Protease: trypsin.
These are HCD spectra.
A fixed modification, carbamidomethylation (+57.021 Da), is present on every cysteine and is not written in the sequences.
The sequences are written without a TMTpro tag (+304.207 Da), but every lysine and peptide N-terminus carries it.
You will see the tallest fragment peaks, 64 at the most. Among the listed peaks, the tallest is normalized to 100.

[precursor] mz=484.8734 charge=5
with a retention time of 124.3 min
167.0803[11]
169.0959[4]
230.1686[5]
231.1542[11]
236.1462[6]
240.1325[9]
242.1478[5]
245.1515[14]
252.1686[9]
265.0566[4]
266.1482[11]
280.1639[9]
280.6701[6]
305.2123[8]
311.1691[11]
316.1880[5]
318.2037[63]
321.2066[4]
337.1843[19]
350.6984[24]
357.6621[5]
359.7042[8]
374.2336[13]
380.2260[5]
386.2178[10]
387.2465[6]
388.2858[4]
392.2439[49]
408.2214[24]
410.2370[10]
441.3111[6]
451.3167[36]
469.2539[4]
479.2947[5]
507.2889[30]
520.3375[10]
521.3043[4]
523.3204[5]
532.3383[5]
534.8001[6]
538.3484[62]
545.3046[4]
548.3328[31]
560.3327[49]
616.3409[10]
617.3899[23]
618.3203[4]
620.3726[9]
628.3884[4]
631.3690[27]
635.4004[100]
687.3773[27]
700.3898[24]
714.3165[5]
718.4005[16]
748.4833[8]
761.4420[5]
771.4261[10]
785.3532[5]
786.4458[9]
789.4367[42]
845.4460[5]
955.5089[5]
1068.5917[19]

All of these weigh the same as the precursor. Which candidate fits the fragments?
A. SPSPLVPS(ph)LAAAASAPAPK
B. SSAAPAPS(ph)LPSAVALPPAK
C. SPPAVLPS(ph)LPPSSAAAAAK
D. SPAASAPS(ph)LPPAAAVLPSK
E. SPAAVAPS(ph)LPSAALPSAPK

D, namely SPAASAPS(ph)LPPAAAVLPSK.

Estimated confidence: 0.98
Fragment ions: 635.4004: y3, 318.2037: y3++, 538.3484: y2, 392.2439: b1, 560.3327: b3, 789.4367: b6, 451.3167: y1, 507.2889: internal-PPAAAV, 631.3690: b4, 408.2214: internal-PPAAA, 700.3898: b5-H2O, 617.3899: y3-H2O, 1068.5917: b9-H3PO4, 337.1843: internal-PPAA, 718.4005: b5, 311.1691: internal-PAAA, 266.1482: internal-PPA, 410.2370: internal-PAAAV, 771.4261: b6-H2O, 520.3375: y2-H2O, 240.1325: internal-PAA, 305.2123: tag ion, 748.4833: y4, 955.5089: b8-H3PO4, 242.1478: internal-AAV, 761.4420: a6, 523.3204: internal-PAAAVL, 532.3383: a3, 265.0566: internal-PS(ph), 169.0959: internal-PA